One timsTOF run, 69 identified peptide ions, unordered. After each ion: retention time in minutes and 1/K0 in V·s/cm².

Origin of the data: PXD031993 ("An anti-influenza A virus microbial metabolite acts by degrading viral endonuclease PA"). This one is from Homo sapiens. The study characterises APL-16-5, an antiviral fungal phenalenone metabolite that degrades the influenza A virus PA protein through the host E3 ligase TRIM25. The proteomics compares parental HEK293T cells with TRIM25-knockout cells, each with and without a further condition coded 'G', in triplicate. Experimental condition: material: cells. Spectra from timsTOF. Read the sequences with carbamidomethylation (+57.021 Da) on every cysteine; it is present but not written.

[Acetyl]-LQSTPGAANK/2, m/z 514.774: 18.7 min, 1/K0 0.870
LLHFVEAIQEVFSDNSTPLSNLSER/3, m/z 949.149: 85.7 min, 1/K0 1.005
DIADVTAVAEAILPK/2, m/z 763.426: 86.6 min, 1/K0 1.046
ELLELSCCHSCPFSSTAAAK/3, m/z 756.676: 44.9 min, 1/K0 0.925
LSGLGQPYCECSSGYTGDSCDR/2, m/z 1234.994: 34.3 min, 1/K0 1.263
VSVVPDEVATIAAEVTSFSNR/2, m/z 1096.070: 87.7 min, 1/K0 1.250
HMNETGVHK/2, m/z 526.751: 2.3 min, 1/K0 0.838
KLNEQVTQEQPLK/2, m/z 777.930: 17.0 min, 1/K0 1.055
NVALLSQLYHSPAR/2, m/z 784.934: 50.1 min, 1/K0 1.104
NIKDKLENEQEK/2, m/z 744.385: 8.7 min, 1/K0 1.042
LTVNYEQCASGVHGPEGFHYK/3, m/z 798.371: 36.0 min, 1/K0 0.988
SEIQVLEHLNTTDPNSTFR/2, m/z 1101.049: 53.7 min, 1/K0 1.265
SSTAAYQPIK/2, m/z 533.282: 15.7 min, 1/K0 0.850
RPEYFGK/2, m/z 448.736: 10.4 min, 1/K0 0.833
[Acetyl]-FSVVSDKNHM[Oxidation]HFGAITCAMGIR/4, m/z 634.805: 50.3 min, 1/K0 0.917
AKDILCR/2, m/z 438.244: 9.9 min, 1/K0 0.802
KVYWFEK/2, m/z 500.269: 31.7 min, 1/K0 0.862
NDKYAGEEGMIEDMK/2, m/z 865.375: 31.7 min, 1/K0 1.086
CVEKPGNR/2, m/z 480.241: 4.1 min, 1/K0 0.819
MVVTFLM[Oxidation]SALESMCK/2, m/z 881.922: 85.3 min, 1/K0 1.118
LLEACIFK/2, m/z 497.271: 49.6 min, 1/K0 0.842
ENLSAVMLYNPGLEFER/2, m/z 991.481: 76.7 min, 1/K0 1.155
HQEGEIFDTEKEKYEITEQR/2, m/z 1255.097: 29.0 min, 1/K0 1.294
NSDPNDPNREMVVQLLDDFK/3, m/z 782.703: 78.6 min, 1/K0 0.930
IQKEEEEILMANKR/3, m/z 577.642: 21.6 min, 1/K0 0.880
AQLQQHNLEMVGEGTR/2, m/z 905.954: 25.0 min, 1/K0 1.132
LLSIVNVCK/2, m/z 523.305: 45.7 min, 1/K0 0.872
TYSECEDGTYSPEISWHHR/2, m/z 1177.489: 30.1 min, 1/K0 1.229
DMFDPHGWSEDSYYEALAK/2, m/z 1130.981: 67.1 min, 1/K0 1.242
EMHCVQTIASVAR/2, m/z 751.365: 27.5 min, 1/K0 1.032
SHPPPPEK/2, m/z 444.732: 5.1 min, 1/K0 0.861
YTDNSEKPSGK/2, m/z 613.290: 6.5 min, 1/K0 0.910
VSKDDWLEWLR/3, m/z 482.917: 69.0 min, 1/K0 0.796
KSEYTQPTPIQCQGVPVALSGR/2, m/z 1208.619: 42.0 min, 1/K0 1.277
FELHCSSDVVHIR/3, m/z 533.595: 32.0 min, 1/K0 0.842
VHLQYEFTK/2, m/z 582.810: 28.4 min, 1/K0 0.922
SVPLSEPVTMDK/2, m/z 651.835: 36.0 min, 1/K0 0.959
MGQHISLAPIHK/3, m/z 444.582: 22.0 min, 1/K0 0.780
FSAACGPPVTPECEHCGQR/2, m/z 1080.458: 23.1 min, 1/K0 1.195
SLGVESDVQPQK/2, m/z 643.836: 20.6 min, 1/K0 0.935
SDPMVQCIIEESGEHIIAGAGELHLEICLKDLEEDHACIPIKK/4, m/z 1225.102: 82.9 min, 1/K0 1.340
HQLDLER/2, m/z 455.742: 11.3 min, 1/K0 0.835
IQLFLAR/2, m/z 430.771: 51.5 min, 1/K0 0.805
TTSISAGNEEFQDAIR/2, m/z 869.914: 40.6 min, 1/K0 1.087
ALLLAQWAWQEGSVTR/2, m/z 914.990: 79.1 min, 1/K0 1.128
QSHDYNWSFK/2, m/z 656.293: 28.3 min, 1/K0 0.966
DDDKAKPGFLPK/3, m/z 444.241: 18.8 min, 1/K0 0.764
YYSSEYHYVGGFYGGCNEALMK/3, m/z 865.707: 49.8 min, 1/K0 0.980
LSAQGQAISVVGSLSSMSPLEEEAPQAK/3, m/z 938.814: 75.5 min, 1/K0 1.017
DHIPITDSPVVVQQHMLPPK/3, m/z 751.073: 48.4 min, 1/K0 1.024
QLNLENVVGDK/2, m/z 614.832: 43.6 min, 1/K0 0.940
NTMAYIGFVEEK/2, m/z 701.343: 54.0 min, 1/K0 1.014
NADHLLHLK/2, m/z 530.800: 16.7 min, 1/K0 0.898
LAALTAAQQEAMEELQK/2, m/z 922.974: 60.5 min, 1/K0 1.142
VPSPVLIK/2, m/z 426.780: 35.3 min, 1/K0 0.785
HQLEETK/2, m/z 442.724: 4.2 min, 1/K0 0.790
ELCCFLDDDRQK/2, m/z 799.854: 32.7 min, 1/K0 1.081
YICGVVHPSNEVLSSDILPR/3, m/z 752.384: 56.5 min, 1/K0 0.916
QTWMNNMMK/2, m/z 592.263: 38.9 min, 1/K0 0.915
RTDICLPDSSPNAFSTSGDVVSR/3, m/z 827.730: 47.6 min, 1/K0 0.958
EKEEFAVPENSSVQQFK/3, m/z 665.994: 36.7 min, 1/K0 0.850
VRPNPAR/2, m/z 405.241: 6.1 min, 1/K0 0.778
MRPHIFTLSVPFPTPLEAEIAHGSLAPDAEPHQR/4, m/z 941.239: 73.9 min, 1/K0 1.140
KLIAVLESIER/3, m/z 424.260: 51.9 min, 1/K0 0.764
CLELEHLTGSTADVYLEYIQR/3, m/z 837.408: 73.7 min, 1/K0 0.978
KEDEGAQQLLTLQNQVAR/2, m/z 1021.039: 44.0 min, 1/K0 1.177
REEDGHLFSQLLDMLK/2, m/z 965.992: 80.2 min, 1/K0 1.177
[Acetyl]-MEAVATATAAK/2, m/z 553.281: 44.8 min, 1/K0 0.922
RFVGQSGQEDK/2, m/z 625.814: 7.2 min, 1/K0 0.934